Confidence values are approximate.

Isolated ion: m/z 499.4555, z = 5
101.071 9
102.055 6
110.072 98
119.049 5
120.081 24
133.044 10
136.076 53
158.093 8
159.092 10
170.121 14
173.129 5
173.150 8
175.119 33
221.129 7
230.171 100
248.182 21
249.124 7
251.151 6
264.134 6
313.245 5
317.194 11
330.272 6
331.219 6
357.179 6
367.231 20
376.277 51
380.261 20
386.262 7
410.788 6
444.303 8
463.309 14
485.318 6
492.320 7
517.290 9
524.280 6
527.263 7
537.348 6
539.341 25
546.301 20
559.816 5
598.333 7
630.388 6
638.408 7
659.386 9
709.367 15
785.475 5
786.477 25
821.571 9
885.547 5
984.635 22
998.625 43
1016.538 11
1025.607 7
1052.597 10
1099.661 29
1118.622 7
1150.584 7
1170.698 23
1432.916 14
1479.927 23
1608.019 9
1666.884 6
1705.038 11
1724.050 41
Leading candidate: (tmt)-HC(cam)VTFVLHEEDHTLGNSLR
Match confidence: 90%
PTMs: a TMT 6/10/11-plex tag on the N-terminus and carbamidomethylation on C2; Elemental formula: C105[13C]4H170N31[15N]O33S; Calculated mass: 2492.2433 Da; Precursor mass error: -0.9 ppm; Intensity explained: 35%; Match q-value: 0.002; Organism: Homo sapiens; Order not shown by the fragments: V3-T13, G15-L18
Matched peaks: y1 = 175.119 | y5 = 546.301 | y6 = 659.386 | b1 = 367.231 | b2 = 527.263 | b2²⁺ = 264.134 | y1-NH3 = 158.093 | b4-H2O = 709.367 | a3 = 598.333 | imm(E) = 102.055 | imm(H) = 110.072 | imm(F) = 120.081 | imm(C(cam)) = 133.044 | intact tag = 230.171

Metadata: Sample species: Homo sapiens. Conditions of this sample: strain: iPSC line with NKX2-1 GFP and SFTPC tdTomato reporters; material: iPSC-derived alveolar epithelial type 2 cells; genotype: doxycycline-inducible KRAS G12D in AAVS1; extract: whole proteome; tmt mix: doxycycline vs vehicle. The proteins were cleaved with trypsin. Data acquired on Q Exactive HF-X. Peaks come from MaxQuant's processed lists, in which most multiply charged fragments are given as 1+.